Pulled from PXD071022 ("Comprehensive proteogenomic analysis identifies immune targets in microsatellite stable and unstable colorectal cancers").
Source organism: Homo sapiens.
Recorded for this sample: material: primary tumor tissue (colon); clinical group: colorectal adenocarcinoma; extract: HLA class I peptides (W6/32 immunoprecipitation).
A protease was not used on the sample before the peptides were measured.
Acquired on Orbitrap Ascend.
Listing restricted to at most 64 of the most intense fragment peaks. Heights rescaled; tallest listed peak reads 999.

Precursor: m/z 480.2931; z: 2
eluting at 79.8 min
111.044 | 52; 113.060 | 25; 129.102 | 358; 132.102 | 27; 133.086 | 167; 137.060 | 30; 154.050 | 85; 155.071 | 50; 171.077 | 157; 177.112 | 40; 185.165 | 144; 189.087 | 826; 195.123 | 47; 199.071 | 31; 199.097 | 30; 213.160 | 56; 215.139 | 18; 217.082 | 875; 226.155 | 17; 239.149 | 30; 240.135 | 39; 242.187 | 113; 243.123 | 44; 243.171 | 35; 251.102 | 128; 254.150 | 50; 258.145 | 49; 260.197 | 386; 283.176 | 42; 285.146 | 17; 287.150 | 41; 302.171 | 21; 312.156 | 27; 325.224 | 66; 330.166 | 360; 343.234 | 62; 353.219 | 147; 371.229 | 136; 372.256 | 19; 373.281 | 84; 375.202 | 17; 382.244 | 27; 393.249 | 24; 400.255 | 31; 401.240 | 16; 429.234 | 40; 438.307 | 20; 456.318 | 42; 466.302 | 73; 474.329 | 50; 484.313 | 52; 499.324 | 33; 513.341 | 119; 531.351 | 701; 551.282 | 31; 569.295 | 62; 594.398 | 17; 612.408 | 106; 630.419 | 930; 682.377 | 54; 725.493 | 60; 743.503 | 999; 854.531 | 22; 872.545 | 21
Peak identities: 132.10: y1 | 260.20: y2 | 373.28: y3 | 474.33: y4 | 531.35: y5 | 630.42: y6 | 743.50: y7 | 372.26: y7^2 | 872.55: y8 | 217.08: b2 | 330.17: b3 | 429.23: b4 | 242.19: y2-H2O | 243.17: y2-NH3 | 456.32: y4-H2O | 513.34: y5-H2O | 612.41: y6-H2O | 725.49: y7-H2O | 854.53: y8-H2O | 199.07: b2-H2O | 312.16: b3-H2O | 569.30: b6-H2O | 682.38: b7-H2O | 189.09: a2 | 302.17: a3 | 401.24: a4 | 185.17: int IV-CO | 213.16: int IV | 215.14: int TI | 240.14: int VGT-H2O | 258.15: int VGT | 325.22: int TIK-H2O | 343.23: int TIK | 371.23: int IVGT | 400.26: int GTIK
Proposed peptide: SEIVGTIKL
Confidence in the match: 0.99
Other candidates: none found
Calculated mass: 958.5699 Da | Mass error: +1.8 ppm | Share of listed intensity explained: 78% | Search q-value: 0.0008 | Protein match: AP-1 complex subunit mu-2 (AP1M2, Q9Y6Q5) | Protein positions: 192-200 | Protein's organism: Homo sapiens | Measured neutral mass: 958.572 Da | Order not shown by the fragments: none